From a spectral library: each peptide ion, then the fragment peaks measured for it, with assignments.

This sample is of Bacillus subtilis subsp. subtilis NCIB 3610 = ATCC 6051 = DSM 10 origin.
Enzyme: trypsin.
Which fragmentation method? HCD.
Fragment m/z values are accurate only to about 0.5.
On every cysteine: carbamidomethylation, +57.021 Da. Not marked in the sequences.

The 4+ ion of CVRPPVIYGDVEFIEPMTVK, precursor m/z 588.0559
213.2   9 / 215.2   12 / 217.2   10 / 229.2   12 /
233.1   17 / 240.1   19 / 242.2   9 / 243.2   11 /
249.2   15 / 258.1   20 / 260.1   33 b2 / 261.1   16 /
277.2   10 / 279.3   10 / 303.2   12 / 311.2   57 /
313.2   10 / 328.1   24 / 329.2   72 y3-H2O / 331.1   69 /
334.6   10 / 336.2   19 / 341.2   10 / 376.1   23 /
383.2   10 / 396.2   11 / 411.1   9 / 414.2   12 /
416.2   11 b3 / 418.2   18 / 424.2   9 / 441.2   13 /
442.2   27 / 446.8   9 / 456.9   12 / 459.2   19 /
460.1   10 / 475.1   26 / 489.2   12 / 494.1   10 /
522.2   10 / 553.3   11 / 557.2   49 y5-H2O / 558.4   18 y5-H2O iso1 /
560.1   13 / 570.2   100 b10-H2O++ / 571.1   25 / 575.1   9 y5 /
579.2   31 b10++ / 580.0   29 / 618.0   9 / 629.1   19 b11++ /
668.2   19 / 686.3   14 y6-H2O / 693.5   18 b12++ / 709.3   27 b6 /
794.4   10 / 822.4   28 b7 / 823.3   20 / 857.3   13 /
899.5   11 / 947.6   8 / 1157.5   14 b10 / 1158.4   14
Confidence in the match: 0.99